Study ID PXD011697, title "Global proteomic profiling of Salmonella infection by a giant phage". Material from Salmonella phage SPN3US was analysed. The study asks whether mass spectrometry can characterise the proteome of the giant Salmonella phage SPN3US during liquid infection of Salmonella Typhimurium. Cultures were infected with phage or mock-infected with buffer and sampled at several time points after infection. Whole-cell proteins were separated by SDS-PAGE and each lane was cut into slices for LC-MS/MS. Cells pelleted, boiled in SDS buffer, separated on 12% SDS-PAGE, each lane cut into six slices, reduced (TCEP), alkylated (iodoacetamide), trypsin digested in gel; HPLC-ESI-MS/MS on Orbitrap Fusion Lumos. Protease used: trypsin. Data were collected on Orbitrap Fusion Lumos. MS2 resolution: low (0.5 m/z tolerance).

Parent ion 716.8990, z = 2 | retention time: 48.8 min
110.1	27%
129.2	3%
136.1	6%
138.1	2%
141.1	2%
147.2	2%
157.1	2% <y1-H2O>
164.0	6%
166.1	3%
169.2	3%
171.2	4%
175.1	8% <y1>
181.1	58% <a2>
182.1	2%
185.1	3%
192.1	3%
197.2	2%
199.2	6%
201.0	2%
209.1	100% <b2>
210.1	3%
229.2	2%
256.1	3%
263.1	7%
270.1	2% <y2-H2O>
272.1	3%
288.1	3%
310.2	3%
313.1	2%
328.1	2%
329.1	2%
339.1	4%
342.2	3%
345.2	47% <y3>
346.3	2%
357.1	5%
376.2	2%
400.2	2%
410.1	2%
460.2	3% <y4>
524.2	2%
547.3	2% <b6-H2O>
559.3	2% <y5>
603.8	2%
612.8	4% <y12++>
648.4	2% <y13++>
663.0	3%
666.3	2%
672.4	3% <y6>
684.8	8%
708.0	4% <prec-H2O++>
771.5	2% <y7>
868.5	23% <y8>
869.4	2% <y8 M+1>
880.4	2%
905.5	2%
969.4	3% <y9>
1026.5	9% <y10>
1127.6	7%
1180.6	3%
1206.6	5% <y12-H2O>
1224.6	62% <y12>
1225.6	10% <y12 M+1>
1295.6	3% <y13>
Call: HAPTGTPVLVDGIR
ID confidence: 99%
Other contenders: none
Calculated monoisotopic mass: 1431.7834 Da
Intensity explained: 69%
Bond coverage: 11 of 13
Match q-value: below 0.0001
Order taken from the database: P3-T4, G12-I13